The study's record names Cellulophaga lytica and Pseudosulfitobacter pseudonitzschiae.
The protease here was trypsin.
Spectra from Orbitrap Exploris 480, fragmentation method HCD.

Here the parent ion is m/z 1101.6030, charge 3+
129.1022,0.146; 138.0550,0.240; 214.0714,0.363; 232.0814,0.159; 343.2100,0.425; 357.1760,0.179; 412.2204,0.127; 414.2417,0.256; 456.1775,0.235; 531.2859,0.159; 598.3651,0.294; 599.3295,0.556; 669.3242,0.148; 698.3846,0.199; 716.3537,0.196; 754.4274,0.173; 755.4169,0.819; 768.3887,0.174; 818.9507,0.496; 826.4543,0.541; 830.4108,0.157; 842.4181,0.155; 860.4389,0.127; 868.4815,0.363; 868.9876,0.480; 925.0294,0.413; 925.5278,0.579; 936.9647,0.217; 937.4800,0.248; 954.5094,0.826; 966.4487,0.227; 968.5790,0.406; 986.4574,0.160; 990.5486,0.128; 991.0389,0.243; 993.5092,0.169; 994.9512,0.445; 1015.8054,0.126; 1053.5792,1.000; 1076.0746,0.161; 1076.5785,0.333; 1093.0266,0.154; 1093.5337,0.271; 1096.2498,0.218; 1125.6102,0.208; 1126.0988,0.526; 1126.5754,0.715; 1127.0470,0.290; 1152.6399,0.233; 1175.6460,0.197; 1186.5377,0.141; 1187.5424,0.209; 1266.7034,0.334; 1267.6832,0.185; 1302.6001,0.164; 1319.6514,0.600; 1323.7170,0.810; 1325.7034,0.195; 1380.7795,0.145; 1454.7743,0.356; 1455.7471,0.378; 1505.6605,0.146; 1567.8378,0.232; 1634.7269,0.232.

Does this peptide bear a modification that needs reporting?
No modifications to list.

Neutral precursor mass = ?
Mass (neutral) 3301.787 Da, computed as (m/z − 1.00728) × 3.

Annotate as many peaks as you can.
1053.5792 y(11)
954.5094 y(10)
755.4169 y(8)
1323.7170 y(14)
925.5278 b(17) 2+ isotope
599.3295 y(6)
826.4543 y(9)
818.9507 b(15) 2+
868.9876 b(16) 2+ isotope
343.2100 y(3)
925.0294 b(17) 2+
968.5790 b(9)
868.4815 b(16) 2+
1454.7743 y(15)
1266.7034 y(13)
1076.5785 b(20) 2+ isotope
598.3651 b(6)
414.2417 y(4)
937.4800 y(10)-NH3
1567.8378 y(16)
1125.6102 b(21) 2+
698.3846 y(7)
357.1760 b(4)
754.4274 b(14) 2+
1076.0746 b(20) 2+
669.3242 internal PSQVQE
990.5486 b(18) 2+
412.2204 internal PSQV

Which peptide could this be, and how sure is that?
GALDKIKLEPSQVQEVLMGNVVQAGVGQAPAR
Confidence: 0.99